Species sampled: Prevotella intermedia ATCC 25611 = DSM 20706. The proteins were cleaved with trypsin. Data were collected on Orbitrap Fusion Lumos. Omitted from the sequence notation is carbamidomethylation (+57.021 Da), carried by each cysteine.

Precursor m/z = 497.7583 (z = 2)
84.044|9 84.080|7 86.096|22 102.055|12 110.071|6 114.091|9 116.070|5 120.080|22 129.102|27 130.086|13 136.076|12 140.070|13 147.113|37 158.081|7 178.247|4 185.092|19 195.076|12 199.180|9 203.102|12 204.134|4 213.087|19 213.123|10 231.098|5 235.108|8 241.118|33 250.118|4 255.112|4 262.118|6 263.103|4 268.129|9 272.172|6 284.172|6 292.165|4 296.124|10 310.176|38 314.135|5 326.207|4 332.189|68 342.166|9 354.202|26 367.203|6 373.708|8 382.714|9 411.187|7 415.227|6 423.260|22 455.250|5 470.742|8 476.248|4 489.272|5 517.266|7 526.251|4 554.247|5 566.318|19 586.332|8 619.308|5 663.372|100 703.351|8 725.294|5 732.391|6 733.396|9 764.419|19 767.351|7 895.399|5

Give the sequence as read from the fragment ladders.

Neutral precursor mass: 993.502 Da, from m/z 497.7583 at charge 2+.

The y ladder begins at 19.018 (water plus a proton) and is read from the C-terminus:
y1 147.113: +128.095 = K
y2 310.176: +163.063 = Y
y3 423.260: +113.084 = L/I
y4 566.318: +143.058 = E(+14.02)
y5 663.372: +97.054 = P
y6 764.419: +101.047 = T
Taking the last y ion from MH+ leaves 230.09 = tentatively E + T, or M + V, order unknown

The steps fix <230.09>TPE[+14.0157]LYK, where a mass stands for residues that they leave open. Read L as L or I.

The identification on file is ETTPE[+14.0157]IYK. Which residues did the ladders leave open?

230.09 Da is ET, whose residues add up to 230.090.
Total: 993.502 Da calculated, 993.502 Da from the precursor.

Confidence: fairly confident, 90%
Assigned peaks:
663.372	y5
332.189	y5++
310.176	y2
147.113	y1
241.118	internal-PE[+14.0157]
129.102	y1-H2O
354.202	internal-PE[+14.0157]I
86.096	immonium L/I
423.260	y3
213.087	b2-H2O
566.318	y4
764.419	y6
130.086	y1-NH3
203.102	a2
136.076	immonium Y
102.055	a1
213.123	internal-PE[+14.0157]-CO
84.044	immonium E-H2O
342.166	internal-TPE[+14.0157]
382.714	y6++
373.708	y6-H2O++
411.187	b4-H2O
84.080	immonium K-NH3
517.266	internal-PE[+14.0157]IY
455.250	internal-TPE[+14.0157]I
314.135	b3-H2O
231.098	b2
554.247	b5-H2O
292.165	y2-H2O